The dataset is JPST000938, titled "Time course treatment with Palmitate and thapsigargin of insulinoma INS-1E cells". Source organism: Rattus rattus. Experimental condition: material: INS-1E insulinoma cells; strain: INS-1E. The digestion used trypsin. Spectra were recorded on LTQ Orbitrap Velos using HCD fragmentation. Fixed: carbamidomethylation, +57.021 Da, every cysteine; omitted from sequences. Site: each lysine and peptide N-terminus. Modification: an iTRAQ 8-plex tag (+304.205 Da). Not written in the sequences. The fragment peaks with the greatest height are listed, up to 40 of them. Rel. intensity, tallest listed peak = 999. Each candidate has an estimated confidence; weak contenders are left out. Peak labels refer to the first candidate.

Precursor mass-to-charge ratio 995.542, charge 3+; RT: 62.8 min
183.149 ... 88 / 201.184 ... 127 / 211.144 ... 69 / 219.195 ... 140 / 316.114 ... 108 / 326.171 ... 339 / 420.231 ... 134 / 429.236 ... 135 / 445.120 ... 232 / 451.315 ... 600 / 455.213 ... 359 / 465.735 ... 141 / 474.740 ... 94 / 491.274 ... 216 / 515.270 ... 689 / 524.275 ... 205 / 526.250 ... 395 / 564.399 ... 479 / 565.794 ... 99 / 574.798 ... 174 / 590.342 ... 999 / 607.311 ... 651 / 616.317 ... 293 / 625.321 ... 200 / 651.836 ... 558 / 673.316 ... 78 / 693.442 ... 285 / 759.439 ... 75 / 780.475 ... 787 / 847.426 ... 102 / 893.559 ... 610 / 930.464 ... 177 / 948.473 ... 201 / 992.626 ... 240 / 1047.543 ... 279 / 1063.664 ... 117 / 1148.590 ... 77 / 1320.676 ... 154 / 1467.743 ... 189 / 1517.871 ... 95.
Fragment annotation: y1 451.315; y2 564.399; y3 693.442; y4 780.475; y5 893.559; y6 992.626; y7 1063.664; y11 1517.871; y11(2+) 759.439; b2 491.274; b3 590.342; b5 847.426; b6 948.473; b7 1047.543; b8 1148.590; b10 1320.676; b11 1467.743; b6-18 930.464; internal PL-28 183.149; internal PL 211.144; internal DEA 316.114; internal EVP 326.171; internal VLSE 429.236; internal PLDE 455.213; internal PLDEA 526.250; internal PLDEAV 625.321
Best candidate: GEVPCTVTTAFPLDEAVLSELK 99%
Mods: only the fixed ones; Explained intensity: 67%; Bond coverage: 15 of 21; Order taken from the database: G1-E2, P4-C5, T9-A10, P12-E15